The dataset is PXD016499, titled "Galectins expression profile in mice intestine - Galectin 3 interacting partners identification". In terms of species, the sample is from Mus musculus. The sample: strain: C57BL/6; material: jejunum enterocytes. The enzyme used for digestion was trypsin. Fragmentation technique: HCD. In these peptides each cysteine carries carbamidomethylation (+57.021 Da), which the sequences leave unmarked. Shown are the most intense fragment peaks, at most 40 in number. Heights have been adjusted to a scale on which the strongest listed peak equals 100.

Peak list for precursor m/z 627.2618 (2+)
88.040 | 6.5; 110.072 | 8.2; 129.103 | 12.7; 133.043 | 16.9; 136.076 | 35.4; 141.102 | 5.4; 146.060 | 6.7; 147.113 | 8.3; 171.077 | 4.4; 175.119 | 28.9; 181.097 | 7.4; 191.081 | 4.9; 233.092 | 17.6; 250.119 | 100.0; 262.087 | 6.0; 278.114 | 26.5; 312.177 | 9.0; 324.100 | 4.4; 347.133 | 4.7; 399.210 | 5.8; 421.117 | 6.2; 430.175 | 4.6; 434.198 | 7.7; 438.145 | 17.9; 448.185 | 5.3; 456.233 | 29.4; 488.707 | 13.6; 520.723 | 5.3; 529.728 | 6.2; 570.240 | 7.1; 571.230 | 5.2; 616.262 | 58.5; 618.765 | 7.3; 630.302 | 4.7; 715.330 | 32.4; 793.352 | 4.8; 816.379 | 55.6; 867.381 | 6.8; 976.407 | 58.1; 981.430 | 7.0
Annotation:
  175.12 y1 +R
  312.18 y2 +H
  399.21 y3 +S
  456.23 y4 +G
  616.26 y5 +C
  715.33 y6 +V
  816.38 y7 +T
  976.41 y8 +C
  488.71 y8++
  570.24 y9++ +Y
  278.11 b2 +NY
  438.15 b3 +C
  421.12 b3-NH3
  250.12 a2
  262.09 int CT
  324.10 int YC
  110.07 imm. H
  133.04 imm. C(cam)
  136.08 imm. Y
ID: NYCTVCGSHR (firm)
Mods: only the fixed ones; Protein's organism: Mus musculus; Observed mass: 1252.509 Da; Stretches of unproven order: none